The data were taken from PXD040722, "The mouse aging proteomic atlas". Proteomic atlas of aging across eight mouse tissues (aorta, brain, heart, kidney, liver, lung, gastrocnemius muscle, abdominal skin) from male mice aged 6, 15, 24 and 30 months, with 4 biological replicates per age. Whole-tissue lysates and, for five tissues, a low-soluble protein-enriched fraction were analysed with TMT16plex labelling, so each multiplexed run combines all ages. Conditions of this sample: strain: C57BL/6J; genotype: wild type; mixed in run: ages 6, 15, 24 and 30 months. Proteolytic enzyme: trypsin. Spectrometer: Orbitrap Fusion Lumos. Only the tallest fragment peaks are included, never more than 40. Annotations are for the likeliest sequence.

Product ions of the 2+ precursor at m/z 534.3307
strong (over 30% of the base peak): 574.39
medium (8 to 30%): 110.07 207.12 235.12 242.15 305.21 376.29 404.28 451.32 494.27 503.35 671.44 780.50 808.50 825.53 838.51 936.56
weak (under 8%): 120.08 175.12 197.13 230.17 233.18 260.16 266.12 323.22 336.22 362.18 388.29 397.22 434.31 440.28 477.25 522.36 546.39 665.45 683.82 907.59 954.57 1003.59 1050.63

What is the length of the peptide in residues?
Residue count: 7.

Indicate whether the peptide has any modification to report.
Yes, the peptide bears a TMTpro tag on the N-terminus.

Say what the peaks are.
260.16	y2
397.22	y3
494.27	y4
404.28	b1
503.35	b2
574.39	b3
671.44	b4
808.50	b5
936.56	b6
242.15	y2-H2O
477.25	y4-NH3
376.29	a1
546.39	a3
780.50	a5
207.12	internal PH-CO
235.12	internal PH
266.12	internal HQ
110.07	imm. H
305.21	intact tag

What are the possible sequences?
1. [+304.2071]-VVAPHQL (confident, 99%)